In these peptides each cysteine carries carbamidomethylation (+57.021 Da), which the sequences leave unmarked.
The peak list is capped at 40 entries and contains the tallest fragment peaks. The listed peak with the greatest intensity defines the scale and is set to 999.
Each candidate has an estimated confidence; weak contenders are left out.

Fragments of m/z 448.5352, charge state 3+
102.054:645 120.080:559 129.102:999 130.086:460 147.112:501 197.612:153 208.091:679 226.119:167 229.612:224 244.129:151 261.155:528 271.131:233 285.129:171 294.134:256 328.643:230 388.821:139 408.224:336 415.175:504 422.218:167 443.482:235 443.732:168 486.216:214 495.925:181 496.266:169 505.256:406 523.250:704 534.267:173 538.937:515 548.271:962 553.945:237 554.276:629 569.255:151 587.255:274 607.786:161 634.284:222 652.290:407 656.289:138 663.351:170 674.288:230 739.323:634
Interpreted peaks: [(147.11, "y1"), (261.16, "y2"), (408.22, "y3"), (523.25, "y4"), (652.29, "y5"), (739.32, "y6"), (129.10, "y1-H2O"), (130.09, "y1-NH3"), (244.13, "y2-NH3"), (634.28, "y5-H2O"), (415.18, "b3-H2O"), (208.09, "b3-H2O++"), (486.22, "b4-H2O"), (587.26, "b5-H2O"), (294.13, "b5-H2O++"), (674.29, "b6-H2O"), (102.05, "a1"), (120.08, "immonium F")]
Interpretation: EM(ox)RATSEDFNK [firm]
Modified residues: oxidation on M2
Molecular formula: C54H86N16O22S
Explained intensity: 59%
Backbone bonds with an ion: 6 of 10
Source protein: Engulfment and cell motility protein 1 (ELMO1, Q92556)
Position in protein: 469-479
Order not shown by the fragments: E1-T5

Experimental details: Source organism: Homo sapiens. Protein digestion was performed with trypsin. MS/MS fragmentation: HCD.